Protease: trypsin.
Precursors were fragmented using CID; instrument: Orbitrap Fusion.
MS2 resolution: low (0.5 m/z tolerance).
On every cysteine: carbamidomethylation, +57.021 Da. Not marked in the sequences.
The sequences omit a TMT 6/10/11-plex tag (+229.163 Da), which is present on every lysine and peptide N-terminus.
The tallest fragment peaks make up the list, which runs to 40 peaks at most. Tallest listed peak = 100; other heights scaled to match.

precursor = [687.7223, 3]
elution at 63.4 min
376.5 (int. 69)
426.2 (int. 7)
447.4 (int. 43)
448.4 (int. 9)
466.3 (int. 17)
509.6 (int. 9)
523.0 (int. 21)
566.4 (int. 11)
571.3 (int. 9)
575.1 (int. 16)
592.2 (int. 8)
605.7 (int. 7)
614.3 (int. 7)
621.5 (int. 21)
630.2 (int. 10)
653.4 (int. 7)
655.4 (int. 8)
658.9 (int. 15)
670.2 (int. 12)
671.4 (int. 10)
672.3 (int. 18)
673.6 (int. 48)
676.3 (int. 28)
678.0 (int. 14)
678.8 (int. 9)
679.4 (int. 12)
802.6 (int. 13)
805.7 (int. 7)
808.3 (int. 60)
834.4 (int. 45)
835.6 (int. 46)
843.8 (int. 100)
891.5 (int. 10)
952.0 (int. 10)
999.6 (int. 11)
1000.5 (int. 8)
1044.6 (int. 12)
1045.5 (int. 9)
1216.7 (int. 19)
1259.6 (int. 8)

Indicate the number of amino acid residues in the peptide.
A total of 14 residues.

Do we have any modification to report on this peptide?
Modifications to report: none.

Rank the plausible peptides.
FDVNEPLSQINQAK
P(correct): 99%
Lower-ranked matches: n/a

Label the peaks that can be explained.
y1+ 376.5, y2+ 447.4, y2+ M+1 448.4, b6++ or y6++ 466.3, y7++ 509.6, b7++ 523.0, y9++ 614.3, b9-H2O++ 621.5, b9++ 630.2, y4-NH3+ 672.3, b10-H2O++ 678.0, y10++ 679.4, y5+ 802.6, b12++ 808.3, b5+ 834.4, b13++ 843.8, b7+ 1044.6, b7+ M+1 1045.5, b9+ 1259.6

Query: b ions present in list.
b5, b7, b9, b12 and b13.

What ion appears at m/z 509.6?
Assignment for m/z 509.6: y7++, i.e. the last 7 residues (SQINQAK), charge 2+.

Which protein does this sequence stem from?
Putative monooxygenase YdhR (ydhR, P0ACX3), residues 86 to 99.

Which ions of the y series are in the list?
y1, y2, y5, y7, y9 and y10.